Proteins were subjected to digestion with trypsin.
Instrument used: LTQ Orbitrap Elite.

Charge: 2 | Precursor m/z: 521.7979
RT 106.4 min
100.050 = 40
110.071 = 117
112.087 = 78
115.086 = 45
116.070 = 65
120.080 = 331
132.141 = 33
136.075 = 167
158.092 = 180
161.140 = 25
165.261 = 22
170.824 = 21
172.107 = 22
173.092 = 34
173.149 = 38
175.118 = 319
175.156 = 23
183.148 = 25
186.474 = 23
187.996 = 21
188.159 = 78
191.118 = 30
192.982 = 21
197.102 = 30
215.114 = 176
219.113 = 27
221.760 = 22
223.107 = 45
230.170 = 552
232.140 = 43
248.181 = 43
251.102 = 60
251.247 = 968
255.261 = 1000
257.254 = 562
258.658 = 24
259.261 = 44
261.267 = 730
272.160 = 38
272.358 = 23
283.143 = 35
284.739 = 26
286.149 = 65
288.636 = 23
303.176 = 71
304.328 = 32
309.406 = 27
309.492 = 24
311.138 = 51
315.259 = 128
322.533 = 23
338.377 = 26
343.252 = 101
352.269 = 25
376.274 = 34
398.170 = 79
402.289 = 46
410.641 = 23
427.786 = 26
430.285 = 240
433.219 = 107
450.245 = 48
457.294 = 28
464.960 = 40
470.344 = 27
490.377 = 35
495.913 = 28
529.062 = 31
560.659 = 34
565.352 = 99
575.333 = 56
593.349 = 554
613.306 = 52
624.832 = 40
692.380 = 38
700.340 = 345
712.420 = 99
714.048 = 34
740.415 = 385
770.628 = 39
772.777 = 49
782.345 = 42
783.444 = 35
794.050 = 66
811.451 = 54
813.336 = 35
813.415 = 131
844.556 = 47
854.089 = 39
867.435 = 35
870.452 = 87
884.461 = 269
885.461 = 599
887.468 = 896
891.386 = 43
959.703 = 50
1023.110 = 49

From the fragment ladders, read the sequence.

For precursor m/z 521.7979 and charge 2+: neutral mass 1041.581 Da.

Reading the y ions from the C-terminus, with water plus a proton (19.018) as the start:
y1 175.118: +156.100 = R
y2 232.140: +57.022 = G
y3 303.176: +71.036 = A
y4 450.245: +147.069 = F
y5 613.306: +163.061 = Y
y6 700.340: +87.034 = S
Step from the last y ion to MH+: 342.25 = L/I with the terminal +229.16

Reading from the N-terminal end, the b series starts at a proton (1.007):
b1 343.252: +342.245 = L/I with the terminal +229.16
b2 430.285: +87.033 = S
b3 593.349: +163.064 = Y
b4 740.415: +147.066 = F
b5 811.451: +71.036 = A
From the last b ion to the whole peptide (MH+ - H2O): 213.13 = possibly G + R, or N + V (order not shown)

For the matched peptide, (tmt)-LSYFAGR, the calculated mass is 1041.581 Da. The masses do not tell L from I, so that choice is not read from the ladders.

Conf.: 99%
Marked peaks: 112.087 = imm(R-NH3), 120.080 = imm(F), 136.075 = imm(Y), 158.092 = y1-NH3, 175.118 = y1, 215.114 = y2-NH3, 230.170 = whole tag, 232.140 = y2, 286.149 = y3-NH3, 303.176 = y3, 315.259 = a1, 343.252 = b1, 398.170 = int. SYF, 402.289 = a2, 430.285 = b2, 433.219 = y4-NH3, 450.245 = y4, 565.352 = a3, 575.333 = b3-H2O, 593.349 = b3, 613.306 = y5, 700.340 = y6, 712.420 = a4, 740.415 = b4, 811.451 = b5